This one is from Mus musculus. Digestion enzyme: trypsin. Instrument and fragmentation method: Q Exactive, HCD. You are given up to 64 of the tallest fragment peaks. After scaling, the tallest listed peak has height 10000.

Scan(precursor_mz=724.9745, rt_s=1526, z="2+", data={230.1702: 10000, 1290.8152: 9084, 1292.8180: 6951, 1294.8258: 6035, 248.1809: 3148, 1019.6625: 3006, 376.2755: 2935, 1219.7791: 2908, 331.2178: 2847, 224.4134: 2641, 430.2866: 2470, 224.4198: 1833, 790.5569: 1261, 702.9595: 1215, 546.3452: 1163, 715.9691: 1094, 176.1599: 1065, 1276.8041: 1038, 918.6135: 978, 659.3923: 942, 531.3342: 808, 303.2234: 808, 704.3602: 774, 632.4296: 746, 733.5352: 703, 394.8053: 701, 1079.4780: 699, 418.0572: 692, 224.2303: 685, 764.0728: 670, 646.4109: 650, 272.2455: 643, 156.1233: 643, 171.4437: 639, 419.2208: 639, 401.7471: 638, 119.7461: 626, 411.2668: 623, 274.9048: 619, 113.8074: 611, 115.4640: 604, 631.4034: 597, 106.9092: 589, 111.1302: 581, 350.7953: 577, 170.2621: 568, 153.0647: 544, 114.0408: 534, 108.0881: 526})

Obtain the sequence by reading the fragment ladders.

The 2+ precursor at m/z 724.9745 corresponds to a neutral mass of 1447.934 Da.

For the y series, read from the C-terminus and start from water plus a proton (19.018):
y1 376.2755: +357.2577 = K(+229.16)
y2 733.5352: +357.2597 = K(+229.16)
y3 790.5569: +57.0217 = G
y4 918.6135: +128.0566 = Q
y5 1019.6625: +101.0490 = T
The whole peptide (MH+) lies 429.28 above the last y ion, matching a gap that fits L/I + S, or T + V, after taking off the terminal +229.16 (order open)

Take a proton (1.007) as the start and read the b series from the N-terminus:
b1 331.2178: +330.2105 = T with the terminal +229.16
b2 430.2866: +99.0688 = V
b3 531.3342: +101.0476 = T
b4 659.3923: +128.0581 = Q
MH+ - H2O - last b ion: 771.54 = a gap that this step does not resolve

The matched peptide is [TMT6plex]-TVTQGK[TMT6plex]K[TMT6plex], calculated mass 1447.933 Da.

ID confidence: confident
Matched peaks:
tag ion	230.1702
a1	303.2234
b1	331.2178
y1	376.2755
b2	430.2866
b3	531.3342
b4	659.3923
parent-H2O 2+	715.9691
y2	733.5352
y3	790.5569
y4	918.6135
y5	1019.6625